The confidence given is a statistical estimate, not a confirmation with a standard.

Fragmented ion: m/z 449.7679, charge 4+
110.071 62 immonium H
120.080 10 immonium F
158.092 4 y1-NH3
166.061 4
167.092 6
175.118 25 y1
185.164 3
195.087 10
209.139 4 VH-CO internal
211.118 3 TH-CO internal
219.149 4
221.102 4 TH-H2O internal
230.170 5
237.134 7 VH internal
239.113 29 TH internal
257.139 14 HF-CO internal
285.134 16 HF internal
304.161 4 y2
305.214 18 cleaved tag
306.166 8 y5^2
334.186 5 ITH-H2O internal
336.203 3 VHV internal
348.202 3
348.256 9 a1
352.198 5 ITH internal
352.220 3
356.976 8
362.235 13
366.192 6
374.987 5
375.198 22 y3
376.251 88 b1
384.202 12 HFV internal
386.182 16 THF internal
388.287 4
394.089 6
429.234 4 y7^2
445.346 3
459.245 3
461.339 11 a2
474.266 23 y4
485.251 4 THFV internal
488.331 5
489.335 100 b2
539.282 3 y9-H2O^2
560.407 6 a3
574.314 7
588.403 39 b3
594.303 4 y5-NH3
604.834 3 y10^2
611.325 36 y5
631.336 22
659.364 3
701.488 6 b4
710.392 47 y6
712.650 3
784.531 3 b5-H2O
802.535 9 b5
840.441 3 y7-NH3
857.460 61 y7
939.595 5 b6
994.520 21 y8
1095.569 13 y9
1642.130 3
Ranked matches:
1. [TMTpro]-ALVITHFVHVAER | confident
Modifications: a TMTpro tag on the N-terminus
Formula: C77[13C]7H135N21[15N]2O20
Monoisotopic mass: 1795.0429 Da
Precursor error: -0.2 ppm
Bond coverage: 12 of 12
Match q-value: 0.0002
From protein: RAS guanyl-releasing protein 2 (Rasgrp2, Q9QUG9)
Location: 221-233
Protein's organism: Mus musculus
Measured neutral mass: 1795.042 Da

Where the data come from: The specimen is from Mus musculus. The sample: strain: C57BL/6J; genotype: wild type; mixed in run: ages 6, 15, 24 and 30 months. Peptides were generated by digestion with trypsin. Instrument for these spectra: Orbitrap Fusion Lumos.